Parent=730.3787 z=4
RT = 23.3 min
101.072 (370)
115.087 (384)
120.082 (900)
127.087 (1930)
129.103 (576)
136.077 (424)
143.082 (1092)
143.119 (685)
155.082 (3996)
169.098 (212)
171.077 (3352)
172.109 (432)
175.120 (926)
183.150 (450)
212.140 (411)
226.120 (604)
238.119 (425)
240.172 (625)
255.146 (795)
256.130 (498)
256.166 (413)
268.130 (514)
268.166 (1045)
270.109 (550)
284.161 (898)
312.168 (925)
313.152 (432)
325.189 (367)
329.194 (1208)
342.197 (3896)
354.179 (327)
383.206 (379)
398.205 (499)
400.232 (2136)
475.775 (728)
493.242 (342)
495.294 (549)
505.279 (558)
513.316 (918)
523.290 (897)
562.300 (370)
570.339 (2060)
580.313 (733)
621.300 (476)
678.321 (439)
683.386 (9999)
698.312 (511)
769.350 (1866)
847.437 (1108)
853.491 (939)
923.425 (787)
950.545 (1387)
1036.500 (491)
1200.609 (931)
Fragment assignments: 175.120 is y(1) +R | 329.194 is y(3) +GP | 400.232 is y(4) +A | 513.316 is y(5) +I | 570.339 is y(6) +G | 683.386 is y(7) +P(ox) | 342.197 is y(7)^2 | 853.491 is y(9) +GL | 950.545 is y(10) +P | 475.775 is y(10)^2 | 155.082 is b(2) +GP | 256.130 is b(3) +T | 313.152 is b(4) +G | 523.290 is b(6) +PI | 580.313 is b(7) +G | 847.437 is b(10) +PP(ox)G | 1200.609 is b(14) | 255.146 is y(2)-17 | 312.168 is y(3)-17 | 383.206 is y(4)-17 | 238.119 is b(3)-18 | 505.279 is b(6)-18 | 562.300 is b(7)-18 | 127.087 is a(2) | 495.294 is a(6) | 143.082 is internal-P(ox)G-28 | 169.098 is internal-PA | 171.077 is internal-P(ox)G | 226.120 is internal-QP | 268.130 is internal-GPP(ox) | 268.166 is internal-GPI | 270.109 is internal-PGD | 284.161 is internal-GLP(ox) | 325.189 is internal-GPIG | 354.179 is internal-PAGQ | 398.205 is internal-PGDK | 493.242 is internal-PP(ox)GPAG | 101.072 is imm Q
Peptide: GPTGPIGPP(ox)GPAGQPGDKGEGGAPGLP(ox)GIAGPR
P(correct): 0.35
Lower-ranked matches: anything else - 0.65

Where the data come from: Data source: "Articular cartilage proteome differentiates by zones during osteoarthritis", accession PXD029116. Origin (species): Homo sapiens. Laser microdissection of cartilage zones, in situ trypsin digestion with RapiGest, label-free data-dependent LC-MS/MS on Q Exactive with Dionex Ultimate 3000 nanoLC. Experimental condition: material: articular cartilage; extract: superficial zone. The enzyme used for digestion was trypsin. Instrument of acquisition: Q Exactive.